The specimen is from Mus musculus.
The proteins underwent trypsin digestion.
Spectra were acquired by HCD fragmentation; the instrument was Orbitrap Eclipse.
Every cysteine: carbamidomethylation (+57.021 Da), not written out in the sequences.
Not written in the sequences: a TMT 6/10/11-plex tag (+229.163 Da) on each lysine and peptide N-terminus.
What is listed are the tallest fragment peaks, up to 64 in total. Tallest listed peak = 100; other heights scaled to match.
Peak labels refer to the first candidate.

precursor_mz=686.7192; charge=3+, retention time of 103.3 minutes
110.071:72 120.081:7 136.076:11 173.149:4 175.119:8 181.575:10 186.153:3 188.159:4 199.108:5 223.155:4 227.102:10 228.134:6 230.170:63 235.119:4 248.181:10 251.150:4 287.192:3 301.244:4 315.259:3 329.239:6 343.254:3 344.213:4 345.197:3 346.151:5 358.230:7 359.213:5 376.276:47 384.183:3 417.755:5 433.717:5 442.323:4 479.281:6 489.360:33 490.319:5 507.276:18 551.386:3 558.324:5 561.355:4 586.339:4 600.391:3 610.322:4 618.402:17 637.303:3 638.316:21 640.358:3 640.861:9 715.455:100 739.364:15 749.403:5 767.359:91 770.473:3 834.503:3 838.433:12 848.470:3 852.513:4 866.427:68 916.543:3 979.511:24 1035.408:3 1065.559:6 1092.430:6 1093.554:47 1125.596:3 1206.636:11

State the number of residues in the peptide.
It contains 14 residues.

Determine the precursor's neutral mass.
Evaluating 3 × (m/z − 1.00728) gives 2057.136 Da.

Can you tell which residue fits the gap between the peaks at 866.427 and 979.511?
Subtraction gives 113.084, which matches the residue mass of leucine or isoleucine (L/I) (113.084).

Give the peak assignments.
{"Imm-H": 110.07, "Imm-Y": 136.08, "int. PE-CO": 199.11, "int. LH-CO": 223.16, "int. PE": 227.10, "int. IN": 228.13, "tag ion": 230.17, "int. HP": 235.12, "int. LH": 251.15, "b1": 287.19, "b2": 344.21, "y4^2": 358.23, "y1": 376.28, "y5-H2O^2": 417.76, "a3": 479.28, "y2": 489.36, "b3": 507.28, "y3-H2O": 600.39, "a4": 610.32, "y3": 618.40, "b4": 638.32, "y4": 715.46, "a5": 739.36, "b5": 767.36, "y5-H2O": 834.50, "a6": 838.43, "y5": 852.51, "b6": 866.43, "b7": 979.51, "a8": 1065.56, "b8": 1093.55, "b9": 1206.64}

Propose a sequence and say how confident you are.
1. GGYMEVINLHPEIK | confident, 99%

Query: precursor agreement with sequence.
Since the calculated m/z is 686.7201, the error works out to -1.3 ppm.

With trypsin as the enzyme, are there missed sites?
None present.